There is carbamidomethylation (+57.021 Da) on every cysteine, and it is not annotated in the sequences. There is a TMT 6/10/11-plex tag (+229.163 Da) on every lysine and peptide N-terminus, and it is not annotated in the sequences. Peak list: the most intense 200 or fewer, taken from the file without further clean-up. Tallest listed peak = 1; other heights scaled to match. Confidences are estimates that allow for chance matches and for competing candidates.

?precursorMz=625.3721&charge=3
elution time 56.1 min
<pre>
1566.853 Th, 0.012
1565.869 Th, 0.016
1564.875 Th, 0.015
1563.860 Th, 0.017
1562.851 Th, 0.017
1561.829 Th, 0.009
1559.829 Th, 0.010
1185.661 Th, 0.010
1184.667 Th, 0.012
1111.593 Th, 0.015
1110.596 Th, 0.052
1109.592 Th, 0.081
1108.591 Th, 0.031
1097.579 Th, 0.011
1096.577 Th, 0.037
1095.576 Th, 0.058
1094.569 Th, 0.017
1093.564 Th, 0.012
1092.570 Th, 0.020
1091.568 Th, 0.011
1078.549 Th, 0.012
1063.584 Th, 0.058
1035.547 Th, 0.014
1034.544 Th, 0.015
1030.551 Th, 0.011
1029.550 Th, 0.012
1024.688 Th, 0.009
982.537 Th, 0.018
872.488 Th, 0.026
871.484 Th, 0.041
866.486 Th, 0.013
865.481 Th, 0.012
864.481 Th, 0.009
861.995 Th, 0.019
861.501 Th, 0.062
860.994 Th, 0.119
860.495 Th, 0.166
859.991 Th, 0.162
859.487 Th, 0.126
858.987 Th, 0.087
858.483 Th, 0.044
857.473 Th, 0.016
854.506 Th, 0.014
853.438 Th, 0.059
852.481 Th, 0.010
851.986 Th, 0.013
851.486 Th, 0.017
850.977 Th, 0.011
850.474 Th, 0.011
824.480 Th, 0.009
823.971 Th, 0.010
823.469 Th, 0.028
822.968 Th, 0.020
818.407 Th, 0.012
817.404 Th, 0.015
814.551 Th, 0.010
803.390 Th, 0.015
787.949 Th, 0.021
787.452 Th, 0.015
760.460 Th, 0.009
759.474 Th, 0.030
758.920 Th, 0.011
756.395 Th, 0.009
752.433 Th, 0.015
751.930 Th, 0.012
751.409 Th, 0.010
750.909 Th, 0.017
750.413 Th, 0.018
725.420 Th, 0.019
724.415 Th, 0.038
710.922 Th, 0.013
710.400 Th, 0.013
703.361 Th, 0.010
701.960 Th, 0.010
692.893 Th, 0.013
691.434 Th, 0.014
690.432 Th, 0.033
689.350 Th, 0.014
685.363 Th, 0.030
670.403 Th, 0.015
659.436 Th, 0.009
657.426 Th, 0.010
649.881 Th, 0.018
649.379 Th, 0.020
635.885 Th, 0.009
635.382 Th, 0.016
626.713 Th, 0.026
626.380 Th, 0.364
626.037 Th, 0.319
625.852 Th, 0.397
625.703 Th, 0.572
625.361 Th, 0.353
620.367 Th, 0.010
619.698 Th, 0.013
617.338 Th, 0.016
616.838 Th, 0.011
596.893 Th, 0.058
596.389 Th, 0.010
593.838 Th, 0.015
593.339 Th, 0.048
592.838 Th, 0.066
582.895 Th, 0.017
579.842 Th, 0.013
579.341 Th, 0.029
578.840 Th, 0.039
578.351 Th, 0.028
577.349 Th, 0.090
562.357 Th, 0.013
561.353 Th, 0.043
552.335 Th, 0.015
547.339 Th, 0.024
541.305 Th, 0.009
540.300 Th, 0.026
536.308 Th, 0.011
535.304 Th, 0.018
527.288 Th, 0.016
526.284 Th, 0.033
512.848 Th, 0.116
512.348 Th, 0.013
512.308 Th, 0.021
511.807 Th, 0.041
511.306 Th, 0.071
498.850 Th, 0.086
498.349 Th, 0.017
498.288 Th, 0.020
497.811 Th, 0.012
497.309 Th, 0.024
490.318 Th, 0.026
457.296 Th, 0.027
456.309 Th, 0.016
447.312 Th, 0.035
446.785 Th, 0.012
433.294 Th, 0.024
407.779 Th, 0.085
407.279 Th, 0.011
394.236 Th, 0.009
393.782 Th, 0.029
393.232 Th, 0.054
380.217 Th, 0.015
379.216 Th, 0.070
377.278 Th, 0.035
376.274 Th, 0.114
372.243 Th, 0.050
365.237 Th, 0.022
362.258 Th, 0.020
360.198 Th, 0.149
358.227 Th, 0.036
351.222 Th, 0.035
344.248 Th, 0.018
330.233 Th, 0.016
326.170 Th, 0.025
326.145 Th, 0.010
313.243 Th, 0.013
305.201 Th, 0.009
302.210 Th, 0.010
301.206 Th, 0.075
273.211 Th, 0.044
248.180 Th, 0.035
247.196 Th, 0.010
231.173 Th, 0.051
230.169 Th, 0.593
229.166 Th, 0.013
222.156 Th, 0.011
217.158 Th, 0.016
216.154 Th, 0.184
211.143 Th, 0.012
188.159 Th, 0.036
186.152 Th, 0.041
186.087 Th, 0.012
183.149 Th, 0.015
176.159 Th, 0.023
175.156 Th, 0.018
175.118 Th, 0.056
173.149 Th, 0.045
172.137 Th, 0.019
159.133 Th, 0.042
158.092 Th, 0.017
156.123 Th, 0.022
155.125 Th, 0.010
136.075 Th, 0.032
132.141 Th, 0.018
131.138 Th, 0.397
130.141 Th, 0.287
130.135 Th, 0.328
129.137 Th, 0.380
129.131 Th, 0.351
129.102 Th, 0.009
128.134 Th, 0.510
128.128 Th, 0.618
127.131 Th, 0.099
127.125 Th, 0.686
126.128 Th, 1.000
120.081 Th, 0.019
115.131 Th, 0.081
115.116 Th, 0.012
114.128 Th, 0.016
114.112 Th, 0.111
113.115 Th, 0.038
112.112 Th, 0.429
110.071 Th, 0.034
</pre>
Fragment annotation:
ion	m/z
y1	376.274
y2	490.318
y3	577.349
y4	690.432
y6	982.537
y7 2+	670.403
y8 2+	751.930
y9 2+	787.452
b1	301.206
b2	372.243
b3	535.304
b4 2+	446.785
b5 2+	511.306
b6	1184.667
b6 2+	592.838
b7 2+	649.379
b8 2+	692.893
a1	273.211
a2	344.248
p-NH3 3+	619.698
immonium Y	136.075
intact tag	230.169
reporter ion	126.128
reporter ion	127.125
reporter ion	127.131
reporter ion	128.128
reporter ion	128.134
reporter ion	129.131
reporter ion	129.137
reporter ion	130.135
reporter ion	130.141
reporter ion	131.138
reporter ion iso1	132.141
intact tag iso1	231.173
b1 iso1	302.210
y1 iso1	377.278
b5 2+ iso1	511.807
b5 2+ iso2	512.308
b3 iso1	536.308
y3 iso1	578.351
b6 2+ iso1	593.339
b6 2+ iso2	593.838
b7 2+ iso1	649.881
y4 iso1	691.434
y8 2+ iso1	752.433
y9 2+ iso1	787.949
b6 iso1	1185.661
Rank 1: AAYKEYISNK (confidence 0.90)
Modifications: only the fixed ones | Calculated monoisotopic mass: 1873.0918 Da | Share of listed intensity explained: 48% | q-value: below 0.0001 | Species: Mus musculus

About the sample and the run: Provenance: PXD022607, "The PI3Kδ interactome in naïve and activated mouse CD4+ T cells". Species sampled: Mus musculus. Enzyme: trypsin. Fragmentation by HCD; spectra measured on Q Exactive Plus.